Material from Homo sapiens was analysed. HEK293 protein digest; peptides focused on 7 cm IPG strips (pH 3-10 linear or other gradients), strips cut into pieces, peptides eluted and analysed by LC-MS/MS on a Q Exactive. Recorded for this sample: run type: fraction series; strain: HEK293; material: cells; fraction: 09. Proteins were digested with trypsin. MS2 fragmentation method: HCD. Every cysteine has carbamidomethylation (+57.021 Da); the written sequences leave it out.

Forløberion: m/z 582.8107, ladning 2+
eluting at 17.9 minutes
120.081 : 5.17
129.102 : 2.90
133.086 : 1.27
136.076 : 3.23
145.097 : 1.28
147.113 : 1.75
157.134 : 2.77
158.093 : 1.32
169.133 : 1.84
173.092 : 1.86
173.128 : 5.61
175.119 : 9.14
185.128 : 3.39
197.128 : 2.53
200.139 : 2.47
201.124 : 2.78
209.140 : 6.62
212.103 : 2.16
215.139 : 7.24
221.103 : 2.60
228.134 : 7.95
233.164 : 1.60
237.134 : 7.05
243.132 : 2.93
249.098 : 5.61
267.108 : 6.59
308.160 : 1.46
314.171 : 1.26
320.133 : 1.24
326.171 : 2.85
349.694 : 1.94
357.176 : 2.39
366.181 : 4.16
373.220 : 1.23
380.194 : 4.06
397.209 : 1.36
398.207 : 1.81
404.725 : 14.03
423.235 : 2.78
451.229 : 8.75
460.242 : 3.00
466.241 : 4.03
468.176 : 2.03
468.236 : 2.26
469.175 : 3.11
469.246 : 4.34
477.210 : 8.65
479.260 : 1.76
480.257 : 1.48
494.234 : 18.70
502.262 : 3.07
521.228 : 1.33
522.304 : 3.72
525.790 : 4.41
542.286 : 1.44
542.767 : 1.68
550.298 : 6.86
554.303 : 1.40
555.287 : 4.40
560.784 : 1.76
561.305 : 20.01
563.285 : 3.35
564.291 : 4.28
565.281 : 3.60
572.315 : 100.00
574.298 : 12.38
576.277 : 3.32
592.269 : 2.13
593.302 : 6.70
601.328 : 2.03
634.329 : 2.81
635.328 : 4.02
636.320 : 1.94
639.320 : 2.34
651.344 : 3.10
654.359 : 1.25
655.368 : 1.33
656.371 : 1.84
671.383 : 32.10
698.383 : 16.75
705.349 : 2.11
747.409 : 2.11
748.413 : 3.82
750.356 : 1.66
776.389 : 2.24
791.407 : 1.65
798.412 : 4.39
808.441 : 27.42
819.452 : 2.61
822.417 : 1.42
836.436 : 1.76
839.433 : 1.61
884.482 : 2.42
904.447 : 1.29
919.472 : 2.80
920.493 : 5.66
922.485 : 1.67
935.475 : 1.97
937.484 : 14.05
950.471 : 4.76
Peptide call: (+43.01)-ALEHVPNSVR
Chance of being right: 0.99
Competing matches: none
Modifications: carbamylation on the N-terminus | Elemental formula: C49H81N17O16 | Calculated monoisotopic mass: 1163.6047 Da | Precursor mass error: +1.8 ppm | Explained intensity: 60% | Bond coverage: 6 of 9 | Source protein: Pre-mRNA-processing factor 6 (PRPF6, O94906) | Protein's organism: Homo sapiens | Measured neutral mass: 1163.607 Da | Order taken from the database: P6-V9
Marked peaks:
* 158.093 = y1-NH3
* 169.133 = int(VP-CO)
* 175.119 = y1
* 197.128 = int(VP)
* 200.139 = a2
* 209.140 = int(HV-CO)
* 212.103 = int(PN)
* 215.139 = int(LE-CO)
* 228.134 = b2
* 237.134 = int(HV)
* 243.132 = int(LE)
* 249.098 = int(EH-H2O)
* 267.108 = int(EH)
* 357.176 = b3
* 380.194 = int(LEH)
* 404.725 = y7++
* 460.242 = y8-H2O++
* 466.241 = a4
* 469.246 = y8++
* 479.260 = int(LEHV)
* 494.234 = b4
* 525.790 = y9++
* 554.303 = y5-H2O
* 555.287 = y5-NH3
* 572.315 = y5
* 574.298 = p-NH3++
* 593.302 = b5
* 654.359 = y6-NH3
* 671.383 = y6
* 808.441 = y7
* 919.472 = y8-H2O
* 937.484 = y8